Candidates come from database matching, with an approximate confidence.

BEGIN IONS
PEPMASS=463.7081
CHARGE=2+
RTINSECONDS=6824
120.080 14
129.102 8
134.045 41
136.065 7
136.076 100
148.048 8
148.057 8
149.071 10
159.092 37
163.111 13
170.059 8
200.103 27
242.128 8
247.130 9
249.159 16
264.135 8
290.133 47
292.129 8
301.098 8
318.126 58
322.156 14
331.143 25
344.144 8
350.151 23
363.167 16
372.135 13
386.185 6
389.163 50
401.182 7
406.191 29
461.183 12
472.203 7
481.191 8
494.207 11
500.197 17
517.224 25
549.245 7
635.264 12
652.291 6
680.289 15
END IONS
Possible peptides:
1) WMAQYID (prob. 99%)
Elemental formula: C43H59N9O12S | Monoisotopic mass: 925.4004 Da | Bond coverage: 5 of 6 | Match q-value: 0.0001 | Source protein: Small COPII coat GTPase SAR1B (SAR1B, Q9Y6B6) | Position in protein: 192-198 | Precursor neutral mass: 925.402 Da | Residues the ladder does not order: W1-M2
Peak identities: y1 (134.045); y2 (247.130); b2 (318.126); b3 (389.163); b4 (517.224); b5 (680.289); b4-NH3 (500.197); a2 (290.133); a5 (652.291); internal AQ (200.103); internal QY-CO (264.135); internal QY (292.129); internal MAQ (331.143); internal AQY (363.167); internal MAQY (494.207); immonium Y (136.076); immonium W (159.092)

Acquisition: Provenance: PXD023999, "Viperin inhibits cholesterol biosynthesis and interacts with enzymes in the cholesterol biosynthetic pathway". The sample derives from Homo sapiens. Sample conditions: strain: HEK293T; material: cells; genotype: 3x-FLAG-viperin overexpression; treatment: anti-FLAG pull-down; extract: anti-FLAG immunoprecipitation. The digesting enzyme was trypsin. Run on Orbitrap Fusion, fragmented with HCD.